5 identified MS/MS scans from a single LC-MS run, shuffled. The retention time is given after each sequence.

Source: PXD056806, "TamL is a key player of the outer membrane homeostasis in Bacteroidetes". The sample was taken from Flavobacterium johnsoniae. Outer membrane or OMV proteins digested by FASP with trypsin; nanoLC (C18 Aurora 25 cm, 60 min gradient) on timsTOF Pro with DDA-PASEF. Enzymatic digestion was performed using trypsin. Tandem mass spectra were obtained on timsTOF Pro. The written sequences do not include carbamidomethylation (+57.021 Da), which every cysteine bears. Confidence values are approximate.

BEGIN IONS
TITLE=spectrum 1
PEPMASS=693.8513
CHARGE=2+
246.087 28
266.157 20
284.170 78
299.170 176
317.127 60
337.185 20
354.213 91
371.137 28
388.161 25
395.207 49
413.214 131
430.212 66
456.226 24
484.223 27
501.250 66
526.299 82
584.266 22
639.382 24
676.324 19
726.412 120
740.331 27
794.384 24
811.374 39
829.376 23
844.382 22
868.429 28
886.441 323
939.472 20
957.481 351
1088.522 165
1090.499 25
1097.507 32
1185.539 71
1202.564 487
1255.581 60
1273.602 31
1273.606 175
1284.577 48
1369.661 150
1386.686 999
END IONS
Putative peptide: LANMACSLIEHK, 99%
Ions assigned: y(2) 284.170, y(3) 413.214, y(4) 526.299, y(5) 639.382, y(6) 726.412, y(7) 886.441, y(8) 957.481, y(9) 1088.522, y(10) 1202.564, y(11) 1273.602, b(3) 299.170, b(4) 430.212, b(5) 501.250, y(3)-H2O 395.207, y(7)-H2O 868.429, y(8)-H2O 939.472, y(10)-NH3 1185.539, y(11)-H2O 1255.581, b(5)-NH3 484.223, prec 1386.686, internal ANM 317.127
tR = 67.6 min

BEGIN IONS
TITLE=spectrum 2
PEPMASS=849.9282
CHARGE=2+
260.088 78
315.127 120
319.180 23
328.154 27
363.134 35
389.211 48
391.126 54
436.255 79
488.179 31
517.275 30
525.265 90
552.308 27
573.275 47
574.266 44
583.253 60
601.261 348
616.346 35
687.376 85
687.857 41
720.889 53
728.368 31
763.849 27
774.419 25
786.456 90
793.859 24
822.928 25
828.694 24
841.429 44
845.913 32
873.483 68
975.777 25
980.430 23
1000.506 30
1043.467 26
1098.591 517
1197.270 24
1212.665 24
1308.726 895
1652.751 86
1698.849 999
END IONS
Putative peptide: SDGMPLPGASVAVQGGQK, 99%
Ions assigned: y(4) 389.211, y(5) 517.275, y(6) 616.346, y(7) 687.376, y(8) 786.456, y(9) 873.483, y(12) 1098.591, y(14) 1308.726, b(3) 260.088, b(4) 391.126, b(5) 488.179, b(6) 601.261, b(6)-H2O 583.253, a(4) 363.134, prec-NH3(2+) 841.429, prec 1698.849, internal PLPGA 436.255
tR = 64.7 min

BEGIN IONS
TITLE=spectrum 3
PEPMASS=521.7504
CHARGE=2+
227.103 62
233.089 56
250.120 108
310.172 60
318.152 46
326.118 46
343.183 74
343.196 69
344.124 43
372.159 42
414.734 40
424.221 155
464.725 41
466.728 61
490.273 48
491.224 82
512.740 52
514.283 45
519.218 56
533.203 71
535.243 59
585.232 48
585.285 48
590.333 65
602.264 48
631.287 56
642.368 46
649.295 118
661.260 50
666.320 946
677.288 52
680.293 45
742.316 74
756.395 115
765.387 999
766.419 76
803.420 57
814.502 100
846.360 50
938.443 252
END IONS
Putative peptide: NYVNQNYK, 99%
Ions assigned: y(2) 310.172, y(3) 424.221, y(5) 666.320, y(6) 765.387, y(7)(2+) 464.725, b(4) 491.224, y(4)-NH3 535.243, y(5)-NH3 649.295, b(5)-NH3 602.264, a(2) 250.120, prec-H2O(2+) 512.740
tR = 22.5 min

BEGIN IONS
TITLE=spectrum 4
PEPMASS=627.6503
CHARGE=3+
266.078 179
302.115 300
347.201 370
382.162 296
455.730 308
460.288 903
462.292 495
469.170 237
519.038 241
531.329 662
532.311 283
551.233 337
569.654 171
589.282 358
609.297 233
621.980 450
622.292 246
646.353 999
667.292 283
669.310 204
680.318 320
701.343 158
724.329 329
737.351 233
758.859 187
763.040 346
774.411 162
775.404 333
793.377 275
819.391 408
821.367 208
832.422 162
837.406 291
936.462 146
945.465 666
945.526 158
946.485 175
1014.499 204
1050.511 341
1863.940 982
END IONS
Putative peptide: KETTEFTVNGQDALATR, 99%
Ions assigned: y(3) 347.201, y(4) 460.288, y(5) 531.329, y(6) 646.353, y(7) 774.411, y(9) 945.465, b(5) 589.282, b(7) 837.406, b(8) 936.462, b(9) 1050.511, b(7)-H2O 819.391, b(11)-H2O(2+) 609.297, b(12)-NH3(2+) 667.292, b(14)-H2O(2+) 758.859, prec-NH3(3+) 621.980
tR = 41.7 min

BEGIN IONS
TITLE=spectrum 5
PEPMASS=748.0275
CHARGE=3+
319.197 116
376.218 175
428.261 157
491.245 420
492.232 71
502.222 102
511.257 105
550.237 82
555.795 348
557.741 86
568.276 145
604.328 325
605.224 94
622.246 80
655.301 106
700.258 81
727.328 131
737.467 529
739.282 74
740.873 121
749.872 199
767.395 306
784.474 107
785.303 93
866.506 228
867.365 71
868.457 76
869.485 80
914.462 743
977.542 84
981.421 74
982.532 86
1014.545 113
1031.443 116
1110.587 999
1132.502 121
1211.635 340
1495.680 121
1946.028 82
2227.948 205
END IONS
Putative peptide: LAYYGSDNFTPVFYLN(deam)GATK, 99%
Ions assigned: y(3) 319.197, y(4) 376.218, y(5) 491.245, y(6) 604.328, y(7) 767.395, y(8) 914.462, y(10) 1110.587, y(10)(2+) 555.795, y(11) 1211.635, b(4) 511.257, b(5) 568.276, b(6) 655.301, b(9) 1031.443, b(10) 1132.502
tR = 76.8 min